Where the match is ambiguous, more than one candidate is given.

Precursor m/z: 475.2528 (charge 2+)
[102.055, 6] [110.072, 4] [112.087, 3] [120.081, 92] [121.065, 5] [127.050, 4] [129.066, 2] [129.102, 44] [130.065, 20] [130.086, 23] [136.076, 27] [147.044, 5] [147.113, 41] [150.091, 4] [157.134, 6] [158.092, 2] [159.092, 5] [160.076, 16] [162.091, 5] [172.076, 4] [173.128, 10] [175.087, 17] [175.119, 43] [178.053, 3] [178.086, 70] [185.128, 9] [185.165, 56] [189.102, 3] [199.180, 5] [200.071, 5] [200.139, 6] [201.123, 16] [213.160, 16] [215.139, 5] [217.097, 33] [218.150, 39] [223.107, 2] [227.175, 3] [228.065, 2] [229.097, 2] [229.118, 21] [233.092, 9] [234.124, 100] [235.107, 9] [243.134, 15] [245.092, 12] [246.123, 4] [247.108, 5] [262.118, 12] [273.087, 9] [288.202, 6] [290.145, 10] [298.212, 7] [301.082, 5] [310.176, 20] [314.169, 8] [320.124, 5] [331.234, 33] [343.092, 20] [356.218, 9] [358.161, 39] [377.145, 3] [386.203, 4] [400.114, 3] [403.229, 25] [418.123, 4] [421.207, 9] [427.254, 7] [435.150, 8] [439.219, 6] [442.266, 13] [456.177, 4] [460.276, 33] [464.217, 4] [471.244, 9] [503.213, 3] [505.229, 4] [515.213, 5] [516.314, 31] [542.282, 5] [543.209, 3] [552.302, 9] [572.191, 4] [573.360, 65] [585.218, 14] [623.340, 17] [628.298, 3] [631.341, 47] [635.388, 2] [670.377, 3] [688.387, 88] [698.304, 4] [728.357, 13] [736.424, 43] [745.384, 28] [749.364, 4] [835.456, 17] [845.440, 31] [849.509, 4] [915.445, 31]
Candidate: NFDLELAK (confident)
PTMs: none
Elemental formula: C43H68N10O14
Precursor mass error: -0.6 ppm
Matched intensity: 44%
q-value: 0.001
Measured neutral mass: 948.491 Da
Stretches of unproven order: none
Labelled peaks: 234.124 a2+; 120.081 immonium F; 688.387 y6+; 573.360 y5+; 129.102 y1-H2O+; 147.113 y1+; 218.150 y2+; 358.161 internal DLE; 331.234 y3+; 460.276 y4+; 130.086 y1-NH3+; 835.456 y7+; 201.123 y2-NH3+; 442.266 y4-H2O+; 245.092 b2-NH3+; 262.118 b2+; 471.244 internal DLEL; 356.218 internal LEL; 314.169 internal ELA; 427.254 internal LELA; 200.139 y2-H2O+; 102.055 immonium E; 505.229 internal FDLE; 670.377 y6-H2O+; 377.145 b3+

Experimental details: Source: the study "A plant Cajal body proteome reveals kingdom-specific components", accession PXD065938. organism=Nicotiana benthamiana. Conditions of this sample: material: leaf; extract: streptavidin-enriched biotinylated proteins; treatment: biotin labelling; method: Q Exactive HF, top7; pooled peak list. Protease: trypsin. These are deconvoluted peaks, so an ion of higher charge, the precursor included, can appear at its 1+ m/z.